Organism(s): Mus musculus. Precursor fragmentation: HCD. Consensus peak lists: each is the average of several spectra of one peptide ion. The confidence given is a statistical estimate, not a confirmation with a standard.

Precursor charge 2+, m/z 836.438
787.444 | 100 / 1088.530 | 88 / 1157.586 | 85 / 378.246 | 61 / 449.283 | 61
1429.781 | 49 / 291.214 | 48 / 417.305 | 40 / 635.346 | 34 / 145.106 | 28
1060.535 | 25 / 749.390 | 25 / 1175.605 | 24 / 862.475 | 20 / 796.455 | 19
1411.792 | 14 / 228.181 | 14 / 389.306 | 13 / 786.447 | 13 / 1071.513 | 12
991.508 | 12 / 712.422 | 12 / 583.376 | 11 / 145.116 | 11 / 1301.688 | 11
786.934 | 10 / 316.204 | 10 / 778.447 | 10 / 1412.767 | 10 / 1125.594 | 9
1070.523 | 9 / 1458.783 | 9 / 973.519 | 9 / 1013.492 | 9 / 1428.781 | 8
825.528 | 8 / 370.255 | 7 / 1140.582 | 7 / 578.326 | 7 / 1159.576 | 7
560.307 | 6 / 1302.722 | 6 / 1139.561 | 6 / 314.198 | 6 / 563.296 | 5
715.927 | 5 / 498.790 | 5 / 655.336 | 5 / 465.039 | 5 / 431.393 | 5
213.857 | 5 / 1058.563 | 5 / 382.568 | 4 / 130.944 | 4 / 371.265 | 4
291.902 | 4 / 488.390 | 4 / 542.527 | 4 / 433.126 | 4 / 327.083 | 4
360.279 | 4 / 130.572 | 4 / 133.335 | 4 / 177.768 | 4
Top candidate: [+144.1021]-K[+144.1021]PS[+79.9663]ELNGEASK[+144.1021]
Confidence: 0.99
Modifications: an iTRAQ 4-plex tag on the N-terminus, an iTRAQ 4-plex tag on K1, phosphorylation on S3 and an iTRAQ 4-plex tag on K11 | Theoretical neutral mass: 1670.8606 Da | Protein's organism: Mus musculus
What each peak is: y1 at 291.214, y2 at 378.246, y3 at 449.283, y4 at 578.326, y5 at 635.346, y6 at 749.390, y7 at 862.475, y8 at 991.508, b1 at 417.305, y4-H2O at 560.307, y9-H3PO4 at 1060.535, y10-H3PO4 at 1157.586, b3-H3PO4 at 583.376, b4-H3PO4 at 712.422, b7-H3PO4++ at 498.790, a1 at 389.306, parent-H3PO4++ at 787.444, whole tag at 145.106